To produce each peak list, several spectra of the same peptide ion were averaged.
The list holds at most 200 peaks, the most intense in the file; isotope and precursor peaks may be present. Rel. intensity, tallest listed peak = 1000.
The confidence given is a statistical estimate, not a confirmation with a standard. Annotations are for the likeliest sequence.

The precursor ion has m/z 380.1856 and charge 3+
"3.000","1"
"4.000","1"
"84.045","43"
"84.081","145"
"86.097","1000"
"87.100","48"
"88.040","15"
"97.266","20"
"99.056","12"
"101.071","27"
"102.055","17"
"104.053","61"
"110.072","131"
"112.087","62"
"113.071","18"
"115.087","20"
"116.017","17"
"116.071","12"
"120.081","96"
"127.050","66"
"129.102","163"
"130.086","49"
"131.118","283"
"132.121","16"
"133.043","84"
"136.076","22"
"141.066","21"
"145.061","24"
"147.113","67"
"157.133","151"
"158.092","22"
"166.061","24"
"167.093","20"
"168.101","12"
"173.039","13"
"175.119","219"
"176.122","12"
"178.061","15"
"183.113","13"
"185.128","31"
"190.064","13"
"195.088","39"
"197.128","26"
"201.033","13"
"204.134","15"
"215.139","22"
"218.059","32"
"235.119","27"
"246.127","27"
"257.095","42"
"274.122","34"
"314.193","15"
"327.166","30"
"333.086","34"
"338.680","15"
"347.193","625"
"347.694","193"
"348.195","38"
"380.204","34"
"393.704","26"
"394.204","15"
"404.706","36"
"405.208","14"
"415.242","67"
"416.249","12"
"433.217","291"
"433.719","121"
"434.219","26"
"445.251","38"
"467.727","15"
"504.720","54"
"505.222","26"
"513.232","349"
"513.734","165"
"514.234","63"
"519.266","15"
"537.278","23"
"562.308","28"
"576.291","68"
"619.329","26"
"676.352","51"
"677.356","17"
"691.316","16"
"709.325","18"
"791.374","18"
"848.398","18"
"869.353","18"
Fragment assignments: {"86.097": "L/I immonium", "87.100": "L/I immonium iso1", "88.040": "D immonium", "112.087": "R-NH3 immonium", "120.081": "F immonium", "133.043": "C(cam) immonium", "158.092": "y1-NH3", "175.119": "y1", "176.122": "y1 iso1", "190.064": "int(C[Carbamidomethyl]G-CO)", "218.059": "int(C[Carbamidomethyl]G)", "246.127": "a2", "274.122": "b2", "314.193": "y2-NH3", "333.086": "int(C[Carbamidomethyl]GD)", "338.680": "y6-NH3++", "347.193": "y6++", "347.694": "y6++ iso1", "348.195": "y6++ iso2", "404.706": "y7++", "405.208": "y7++ iso1", "415.242": "y3-NH3", "416.249": "y3-NH3 iso1", "433.217": "y8++", "433.719": "y8++ iso1", "434.219": "y8++ iso2", "504.720": "y9-NH3++", "505.222": "y9-NH3++ iso1", "513.232": "y9++", "513.734": "y9++ iso1", "514.234": "y9++ iso2", "562.308": "y4-NH3", "619.329": "y5-NH3", "676.352": "y6-NH3", "677.356": "y6-NH3 iso1", "791.374": "y7-NH3", "848.398": "y8-NH3"}
Match: LC[Carbamidomethyl]GDGGFTRR (0.99)
PTMs: carbamidomethylation on C2 | Chemical formula: C46H75N17O15S | Theoretical neutral mass: 1137.5349 Da | Explained intensity: 66% | Backbone bonds with an ion: 5 of 9 | Source protein: dTDP-4-amino-4,6-dideoxygalactose transaminase (wecE, P27833) | Location: 26-35 | Order not fixed by the main ion series: G5-R9

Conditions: Organism: Escherichia coli. The experiment used HCD for fragmentation.